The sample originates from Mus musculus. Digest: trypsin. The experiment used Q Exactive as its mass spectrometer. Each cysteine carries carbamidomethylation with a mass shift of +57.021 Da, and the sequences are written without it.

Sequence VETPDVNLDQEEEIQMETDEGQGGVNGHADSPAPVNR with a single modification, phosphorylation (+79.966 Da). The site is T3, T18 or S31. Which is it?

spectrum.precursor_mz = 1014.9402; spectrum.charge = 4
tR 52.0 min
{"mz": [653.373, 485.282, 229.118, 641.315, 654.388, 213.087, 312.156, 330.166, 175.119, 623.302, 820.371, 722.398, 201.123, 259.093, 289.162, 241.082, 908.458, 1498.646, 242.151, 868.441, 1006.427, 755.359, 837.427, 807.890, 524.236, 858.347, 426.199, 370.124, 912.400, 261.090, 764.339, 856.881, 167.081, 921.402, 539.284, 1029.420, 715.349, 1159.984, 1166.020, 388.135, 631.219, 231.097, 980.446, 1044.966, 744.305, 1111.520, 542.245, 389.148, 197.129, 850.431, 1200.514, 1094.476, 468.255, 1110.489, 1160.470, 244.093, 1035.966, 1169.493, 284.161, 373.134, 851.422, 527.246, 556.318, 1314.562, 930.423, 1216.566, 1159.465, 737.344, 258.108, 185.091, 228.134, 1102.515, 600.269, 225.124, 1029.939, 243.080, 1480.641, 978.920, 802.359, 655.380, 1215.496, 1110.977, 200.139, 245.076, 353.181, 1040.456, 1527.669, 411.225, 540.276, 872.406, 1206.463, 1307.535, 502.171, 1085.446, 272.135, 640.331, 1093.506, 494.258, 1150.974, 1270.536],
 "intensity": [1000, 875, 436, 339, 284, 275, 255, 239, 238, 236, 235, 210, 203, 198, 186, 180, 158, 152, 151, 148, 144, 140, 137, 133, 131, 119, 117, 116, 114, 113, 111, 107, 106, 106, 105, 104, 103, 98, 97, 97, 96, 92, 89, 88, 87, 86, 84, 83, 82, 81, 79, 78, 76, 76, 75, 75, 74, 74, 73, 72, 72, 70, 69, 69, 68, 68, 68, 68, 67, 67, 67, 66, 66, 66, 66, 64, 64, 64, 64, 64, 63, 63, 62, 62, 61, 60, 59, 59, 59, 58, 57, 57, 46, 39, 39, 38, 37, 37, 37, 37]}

The residue carrying it is S31: VETPDVNLDQEEEIQMETDEGQGGVNGHADS(+79.97)PAPVNR. What is seen for y15^2 at 764.339, y7 at 820.371 and y9 at 1006.427 fits S31 and does not fit T18. Checked against b3 at 330.166, b6 at 641.315 and y7 at 820.371: S31 fits, no fit for T3.

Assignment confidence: 99%
Peak identities: 175.119 = y1, 185.091 = internal PD-CO, 197.129 = internal PV, 200.139 = internal NL-CO, 201.123 = a2, 213.087 = internal PD, 228.134 = internal NL, 229.118 = b2, 231.097 = internal ET, 241.082 = internal EE-H2O, 242.151 = internal IQ, 243.080 = internal ME-H2O, 244.093 = internal DQ, 245.076 = internal DE, 258.108 = internal QE, 259.093 = internal EE, 261.090 = internal ME, 272.135 = y2-NH3, 289.162 = y2, 312.156 = b3-H2O, 330.166 = b3, 370.124 = internal EEE-H2O, 373.134 = internal DQE, 388.135 = internal EEE, 389.148 = internal QME, 426.199 = internal PDVN, 468.255 = y4-NH3, 485.282 = y4, 524.236 = b5-H2O, 539.284 = internal PDVNL, 542.245 = b5, 556.318 = y5, 623.302 = b6-H2O, 641.315 = b6, 653.373 = y6, 715.349 = y15-H3PO4^2, 722.398 = y7-H3PO4, 737.344 = b7-H2O, 755.359 = b7, 764.339 = y15^2, 802.359 = y7-H2O, 807.890 = y17-H3PO4^2, 820.371 = y7, 837.427 = y8-H3PO4, 850.431 = b8-H2O, 851.422 = b8-NH3, 856.881 = y17^2, 868.441 = b8, 872.406 = y18-H3PO4^2, 908.458 = y9-H3PO4, 912.400 = y18-H2O^2, 921.402 = y18^2, 978.920 = y19^2, 980.446 = y20-H3PO4^2, 1006.427 = y9, 1044.966 = y21-H3PO4^2, 1085.446 = y21-NH3^2, 1093.506 = b10-H2O, 1110.489 = y22-H3PO4^2, 1111.520 = b10, 1150.974 = y22-NH3^2, 1159.465 = y22^2, 1200.514 = y11, 1314.562 = y12, 1480.641 = b13-H2O, 1498.646 = b13, 1527.669 = y15